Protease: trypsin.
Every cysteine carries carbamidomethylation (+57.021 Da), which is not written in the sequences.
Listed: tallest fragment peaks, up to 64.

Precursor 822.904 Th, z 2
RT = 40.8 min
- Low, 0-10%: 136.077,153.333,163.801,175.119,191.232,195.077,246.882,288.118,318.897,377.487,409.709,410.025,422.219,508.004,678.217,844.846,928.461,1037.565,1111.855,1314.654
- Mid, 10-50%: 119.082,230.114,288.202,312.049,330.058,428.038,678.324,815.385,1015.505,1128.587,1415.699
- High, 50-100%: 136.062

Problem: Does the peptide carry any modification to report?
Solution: None to report.

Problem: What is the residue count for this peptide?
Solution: 14 residues long.

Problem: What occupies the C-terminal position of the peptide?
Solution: Arginine [R].

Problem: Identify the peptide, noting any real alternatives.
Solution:
* TQTGELSIHCTELR: 0.99

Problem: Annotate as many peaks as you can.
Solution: y8 = 1015.505, y6 = 815.385, b2 = 230.114, y9 = 1128.587, y12 = 1415.699, y5 = 678.324, y2 = 288.202, y11 = 1314.654, y1 = 175.119, int(TGE) = 288.118, y7 = 928.461

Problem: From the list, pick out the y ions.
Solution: y1, y2, y5, y6, y7, y8, y9, y11 and y12.